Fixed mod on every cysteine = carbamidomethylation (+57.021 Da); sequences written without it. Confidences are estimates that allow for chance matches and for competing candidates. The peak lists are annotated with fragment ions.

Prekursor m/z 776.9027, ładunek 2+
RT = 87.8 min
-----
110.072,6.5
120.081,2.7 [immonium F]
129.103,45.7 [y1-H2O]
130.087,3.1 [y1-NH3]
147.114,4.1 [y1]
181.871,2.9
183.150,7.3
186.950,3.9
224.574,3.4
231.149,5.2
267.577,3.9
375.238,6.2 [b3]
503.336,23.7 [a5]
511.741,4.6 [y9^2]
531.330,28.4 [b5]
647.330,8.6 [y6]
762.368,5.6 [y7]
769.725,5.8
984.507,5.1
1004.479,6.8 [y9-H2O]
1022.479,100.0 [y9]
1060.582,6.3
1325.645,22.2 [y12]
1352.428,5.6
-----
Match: KVFGVPYDTENGVK (0.90)
Modified residues: none
Precursor error: -1.6 ppm
Explained intensity: 82%
Bonds covered: 6 of 13
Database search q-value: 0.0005
Order taken from the database: K1-V2, G4-V5, P6-Y7, T9-V13

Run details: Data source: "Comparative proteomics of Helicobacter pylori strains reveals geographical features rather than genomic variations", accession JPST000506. The sample: organism: Helicobacter pylori. The peptides come from proteins digested with trypsin.